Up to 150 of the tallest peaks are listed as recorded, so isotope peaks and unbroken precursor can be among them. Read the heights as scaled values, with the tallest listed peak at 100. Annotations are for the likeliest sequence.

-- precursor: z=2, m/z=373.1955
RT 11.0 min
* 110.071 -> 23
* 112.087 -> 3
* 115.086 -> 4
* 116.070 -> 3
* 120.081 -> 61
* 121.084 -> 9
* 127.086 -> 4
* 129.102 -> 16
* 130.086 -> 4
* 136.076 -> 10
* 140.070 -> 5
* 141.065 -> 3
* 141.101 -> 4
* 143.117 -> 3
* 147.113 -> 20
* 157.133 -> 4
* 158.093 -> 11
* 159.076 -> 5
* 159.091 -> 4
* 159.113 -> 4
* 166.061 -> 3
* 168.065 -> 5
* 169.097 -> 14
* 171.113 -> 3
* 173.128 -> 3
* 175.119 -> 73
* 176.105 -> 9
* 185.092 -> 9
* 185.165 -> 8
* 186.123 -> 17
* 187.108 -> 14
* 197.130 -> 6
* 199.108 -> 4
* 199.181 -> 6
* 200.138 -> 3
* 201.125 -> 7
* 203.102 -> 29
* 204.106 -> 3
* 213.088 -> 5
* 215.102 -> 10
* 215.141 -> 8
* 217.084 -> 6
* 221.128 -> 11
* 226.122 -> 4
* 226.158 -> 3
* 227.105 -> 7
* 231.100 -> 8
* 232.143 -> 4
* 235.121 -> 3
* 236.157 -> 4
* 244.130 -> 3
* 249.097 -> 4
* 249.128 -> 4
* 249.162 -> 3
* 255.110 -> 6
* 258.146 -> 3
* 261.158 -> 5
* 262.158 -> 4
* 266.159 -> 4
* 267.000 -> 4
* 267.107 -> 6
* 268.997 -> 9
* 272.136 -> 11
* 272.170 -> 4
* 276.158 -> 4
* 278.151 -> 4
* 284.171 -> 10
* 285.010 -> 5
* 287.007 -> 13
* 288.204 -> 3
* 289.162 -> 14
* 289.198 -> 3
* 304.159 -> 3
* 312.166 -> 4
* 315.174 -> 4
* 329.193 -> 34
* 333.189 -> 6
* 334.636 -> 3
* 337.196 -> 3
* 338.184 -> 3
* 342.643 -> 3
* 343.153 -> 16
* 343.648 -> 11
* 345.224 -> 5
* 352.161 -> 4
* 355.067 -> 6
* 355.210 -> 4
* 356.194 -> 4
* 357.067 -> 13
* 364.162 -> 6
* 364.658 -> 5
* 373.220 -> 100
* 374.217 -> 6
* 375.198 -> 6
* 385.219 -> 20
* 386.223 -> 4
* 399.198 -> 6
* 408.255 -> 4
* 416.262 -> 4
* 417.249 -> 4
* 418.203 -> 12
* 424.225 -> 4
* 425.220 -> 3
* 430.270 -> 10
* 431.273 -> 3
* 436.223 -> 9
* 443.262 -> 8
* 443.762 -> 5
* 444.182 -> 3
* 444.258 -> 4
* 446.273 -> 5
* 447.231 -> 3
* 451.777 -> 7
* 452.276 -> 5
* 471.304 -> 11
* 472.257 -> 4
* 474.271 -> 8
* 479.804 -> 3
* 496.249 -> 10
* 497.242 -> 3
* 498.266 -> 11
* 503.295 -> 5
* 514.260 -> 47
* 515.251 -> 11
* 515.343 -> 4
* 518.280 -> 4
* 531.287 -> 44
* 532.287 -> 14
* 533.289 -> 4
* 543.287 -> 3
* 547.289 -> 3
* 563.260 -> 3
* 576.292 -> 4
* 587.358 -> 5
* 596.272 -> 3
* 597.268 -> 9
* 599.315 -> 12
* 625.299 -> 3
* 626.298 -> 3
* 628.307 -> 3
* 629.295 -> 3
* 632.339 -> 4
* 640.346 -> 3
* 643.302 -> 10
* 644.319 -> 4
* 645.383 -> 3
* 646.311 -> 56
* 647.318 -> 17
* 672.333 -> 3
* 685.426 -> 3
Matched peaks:
mz,ion
147.113,y1
261.158,y2
474.271,y4
531.287,y5
646.311,y6
215.102,b2
129.102,y1-18
130.086,y1-17
514.260,y5-17
628.307,y6-18
629.295,y6-17
187.108,a2
244.130,a3
532.287,y5+i
533.289,y5+2i
647.318,y6+i
Leading candidate: VDGNVNK
Match confidence: 50%
Also possible: VDGELGR (10%)
The fragments do not clearly separate these candidates.
Measured neutral mass: 744.376 Da

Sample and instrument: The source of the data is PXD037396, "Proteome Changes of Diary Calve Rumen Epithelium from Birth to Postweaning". Origin (species): Bos taurus. The study follows how the rumen epithelium of dairy calves changes in protein make-up from birth to after weaning. Male Holstein calves were sampled at day 0, 30, 60 and 90 of age, five per age. Their rumen epithelium was profiled by label-free shotgun proteomics. Recorded for this sample: strain: Holstein; material: rumen epithelium. For digestion, trypsin was used. Note that the data were acquired on Q Exactive HF with HCD fragmentation.